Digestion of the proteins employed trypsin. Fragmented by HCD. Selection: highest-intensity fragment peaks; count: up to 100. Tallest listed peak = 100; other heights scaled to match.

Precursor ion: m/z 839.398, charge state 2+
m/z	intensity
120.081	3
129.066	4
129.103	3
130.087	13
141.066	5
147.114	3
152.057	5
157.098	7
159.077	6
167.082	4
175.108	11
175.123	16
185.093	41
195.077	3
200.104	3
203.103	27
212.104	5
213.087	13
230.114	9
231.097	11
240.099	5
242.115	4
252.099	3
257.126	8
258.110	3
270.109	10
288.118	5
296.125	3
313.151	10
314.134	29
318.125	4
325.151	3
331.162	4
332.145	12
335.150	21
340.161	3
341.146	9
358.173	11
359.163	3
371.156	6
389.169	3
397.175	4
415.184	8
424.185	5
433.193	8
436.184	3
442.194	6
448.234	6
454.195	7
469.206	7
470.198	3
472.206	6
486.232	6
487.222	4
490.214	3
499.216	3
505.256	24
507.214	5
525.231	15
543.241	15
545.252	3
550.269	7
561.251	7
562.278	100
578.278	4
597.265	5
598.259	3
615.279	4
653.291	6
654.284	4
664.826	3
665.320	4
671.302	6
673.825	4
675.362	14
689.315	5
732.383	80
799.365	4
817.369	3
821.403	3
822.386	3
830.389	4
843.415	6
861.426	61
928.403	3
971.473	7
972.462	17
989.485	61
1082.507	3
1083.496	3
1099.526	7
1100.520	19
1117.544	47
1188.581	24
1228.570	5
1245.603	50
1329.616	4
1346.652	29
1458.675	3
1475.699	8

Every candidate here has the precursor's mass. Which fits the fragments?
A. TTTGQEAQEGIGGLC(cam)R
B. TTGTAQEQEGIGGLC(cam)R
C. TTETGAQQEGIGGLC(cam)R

C; TTETGAQQEGIGGLC(cam)R. Matched b and y ions stand at 12 for A, 12 for B and 21 for C.

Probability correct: 0.99
Peaks accounted for: int(GA) (129.066); int(TG-H2O) (141.066); int(TG) (159.077); a2 (175.108); b2-H2O (185.093); int(AQ) (200.104); b2 (203.103); int(TGA-H2O) (212.104); int(TE-H2O) (213.087); int(TGA) (230.114); int(TE) (231.097); int(QE-H2O) (240.099); int(QQ) (257.126); int(QE) (258.110); int(ETG-H2O) (270.109); int(ETG) (288.118); b3-H2O (314.134); y2-NH3 (318.125); b3 (332.145); y2 (335.150); int(TGAQ) (358.173); int(TETG) (389.169); b4-H2O (415.184); b4 (433.193); y3 (448.234); b5-H2O (472.206); b5 (490.214); y4 (505.256); b6-H2O (543.241); y5-NH3 (545.252); y10-H2O²⁺ (550.269); b6 (561.251); y5 (562.278); y13-H2O²⁺ (664.826); y13-NH3²⁺ (665.320); b7-H2O (671.302); y13²⁺ (673.825); y6 (675.362); b7 (689.315); y7 (732.383); b8-H2O (799.365); b8 (817.369); precursor-H2O²⁺ (830.389); y8-H2O (843.415); y8 (861.426); b9-H2O (928.403); y9-H2O (971.473); y9-NH3 (972.462); y9 (989.485); y10-H2O (1099.526); y10-NH3 (1100.520); y10 (1117.544); y11 (1188.581); y12-NH3 (1228.570); y12 (1245.603); y13-NH3 (1329.616); y13 (1346.652); y14-NH3 (1458.675); y14 (1475.699)